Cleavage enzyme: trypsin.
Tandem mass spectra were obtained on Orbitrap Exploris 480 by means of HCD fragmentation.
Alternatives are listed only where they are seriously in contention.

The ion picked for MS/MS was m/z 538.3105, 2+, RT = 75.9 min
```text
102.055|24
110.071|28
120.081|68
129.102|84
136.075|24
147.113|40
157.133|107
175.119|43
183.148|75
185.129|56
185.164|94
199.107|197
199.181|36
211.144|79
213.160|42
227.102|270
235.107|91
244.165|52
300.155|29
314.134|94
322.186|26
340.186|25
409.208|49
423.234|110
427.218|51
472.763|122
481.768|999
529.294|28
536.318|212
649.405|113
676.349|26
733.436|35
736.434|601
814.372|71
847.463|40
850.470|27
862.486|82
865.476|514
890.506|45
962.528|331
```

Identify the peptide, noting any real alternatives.
IPESIITFR
Estimated probability: 99%

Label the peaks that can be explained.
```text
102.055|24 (E immonium)
110.071|28 (n/a)
120.081|68 (F immonium)
129.102|84 (n/a)
136.075|24 (n/a)
147.113|40 (n/a)
157.133|107 (n/a)
175.119|43 (y1)
183.148|75 (a2)
185.129|56 (n/a)
185.164|94 (n/a)
199.107|197 (PE-CO internal)
199.181|36 (n/a)
211.144|79 (b2)
213.160|42 (n/a)
227.102|270 (PE internal)
235.107|91 (n/a)
244.165|52 (n/a)
300.155|29 (n/a)
314.134|94 (PES internal)
322.186|26 (y2)
340.186|25 (b3)
409.208|49 (b4-H2O)
423.234|110 (y3)
427.218|51 (b4)
472.763|122 (y8-H2O 2+)
481.768|999 (y8 2+)
529.294|28 (n/a)
536.318|212 (y4)
649.405|113 (y5)
676.349|26 (n/a)
733.436|35 (n/a)
736.434|601 (y6)
814.372|71 (n/a)
847.463|40 (y7-H2O)
850.470|27 (n/a)
862.486|82 (n/a)
865.476|514 (y7)
890.506|45 (n/a)
962.528|331 (y8)
```

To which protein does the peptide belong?
OmpA family protein (KHY35_17580, A0A943DSQ4, Bacteroides thetaiotaomicron), residues 274 to 282 (not unique: other genes encoding it, 9).